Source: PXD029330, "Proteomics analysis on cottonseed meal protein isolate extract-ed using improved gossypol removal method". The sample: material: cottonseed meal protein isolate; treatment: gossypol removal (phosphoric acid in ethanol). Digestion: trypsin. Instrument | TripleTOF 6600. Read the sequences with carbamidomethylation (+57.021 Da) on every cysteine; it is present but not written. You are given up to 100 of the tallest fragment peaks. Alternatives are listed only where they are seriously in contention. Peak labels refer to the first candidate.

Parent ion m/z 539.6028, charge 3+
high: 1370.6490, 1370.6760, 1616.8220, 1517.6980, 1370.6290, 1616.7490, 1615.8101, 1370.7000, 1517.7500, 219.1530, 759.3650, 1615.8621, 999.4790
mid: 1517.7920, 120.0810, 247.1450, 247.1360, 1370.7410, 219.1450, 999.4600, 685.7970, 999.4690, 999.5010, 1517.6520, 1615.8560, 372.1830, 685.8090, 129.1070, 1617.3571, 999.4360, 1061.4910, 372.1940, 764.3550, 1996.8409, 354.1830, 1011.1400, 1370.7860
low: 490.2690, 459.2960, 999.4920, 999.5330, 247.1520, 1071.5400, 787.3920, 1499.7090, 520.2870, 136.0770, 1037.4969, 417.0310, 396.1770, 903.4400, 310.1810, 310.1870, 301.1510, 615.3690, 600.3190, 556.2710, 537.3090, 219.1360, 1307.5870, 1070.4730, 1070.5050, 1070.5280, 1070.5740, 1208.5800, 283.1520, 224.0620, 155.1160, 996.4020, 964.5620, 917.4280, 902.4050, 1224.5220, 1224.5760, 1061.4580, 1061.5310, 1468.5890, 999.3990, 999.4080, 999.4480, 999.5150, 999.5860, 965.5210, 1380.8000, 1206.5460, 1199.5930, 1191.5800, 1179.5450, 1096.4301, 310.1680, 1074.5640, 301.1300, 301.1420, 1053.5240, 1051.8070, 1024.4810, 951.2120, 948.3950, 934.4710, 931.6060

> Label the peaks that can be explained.
310.1810 (y2); 537.3090 (y4); 787.3920 (y6); 999.4790 (y8); 1070.5050 (y9); 1370.6490 (y12); 1517.7500 (y13); 759.3650 (y13^2+); 247.1450 (b2); 917.4280 (b9); 1499.7090 (y13-H2O); 600.3190 (b6-H2O); 301.1510 (b6-NH3^2+); 219.1530 (a2); 120.0810 (immonium F); 136.0770 (immonium Y)

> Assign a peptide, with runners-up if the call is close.
1) VFGDKAPDSYNIYK | 0.98

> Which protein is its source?
Vicilin-like seed storage protein At2g28490 (LOC107954241, A0A1U8P4G8), residues 333 to 346.